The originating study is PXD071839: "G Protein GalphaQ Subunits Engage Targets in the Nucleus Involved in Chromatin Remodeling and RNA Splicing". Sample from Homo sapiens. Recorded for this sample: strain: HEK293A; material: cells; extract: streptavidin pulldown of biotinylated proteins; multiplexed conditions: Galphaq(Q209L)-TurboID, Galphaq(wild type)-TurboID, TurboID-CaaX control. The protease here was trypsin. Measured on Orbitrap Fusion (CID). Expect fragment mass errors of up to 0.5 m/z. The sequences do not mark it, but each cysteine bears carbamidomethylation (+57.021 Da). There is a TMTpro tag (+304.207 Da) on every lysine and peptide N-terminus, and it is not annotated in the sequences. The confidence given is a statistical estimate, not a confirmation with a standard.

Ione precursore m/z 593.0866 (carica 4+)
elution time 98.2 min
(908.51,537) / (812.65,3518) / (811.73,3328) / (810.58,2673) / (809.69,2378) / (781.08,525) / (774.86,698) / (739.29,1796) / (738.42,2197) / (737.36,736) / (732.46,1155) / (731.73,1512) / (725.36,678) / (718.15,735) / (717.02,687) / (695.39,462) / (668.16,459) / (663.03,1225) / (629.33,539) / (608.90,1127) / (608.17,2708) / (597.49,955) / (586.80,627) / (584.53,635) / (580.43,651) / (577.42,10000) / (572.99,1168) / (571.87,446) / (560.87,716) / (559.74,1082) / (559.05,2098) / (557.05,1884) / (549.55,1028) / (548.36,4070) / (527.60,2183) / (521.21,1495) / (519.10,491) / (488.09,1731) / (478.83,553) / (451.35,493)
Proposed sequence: LKMPDMHVNM[Oxidation]PK, 98%
Elemental formula: C86[13C]21H180N20[15N]6O26S3 | Monoisotopic mass: 2368.3251 Da | Mass error: -3.3 ppm | Bond coverage: 7 of 11 | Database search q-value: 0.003 | Source protein: Neuroblast differentiation-associated protein AHNAK (AHNAK, Q09666) | Residues: 3281-3292 | Species: Homo sapiens
Fragment annotation: 451.35 y1, 488.09 b7+++, 521.21 b8+++, 548.36 y2, 549.55 y2 isotope, 597.49 b5++, 608.17 b10+++, 663.03 b6++, 695.39 y3, 731.73 b7++, 781.08 b8++, 809.69 y4, 908.51 y5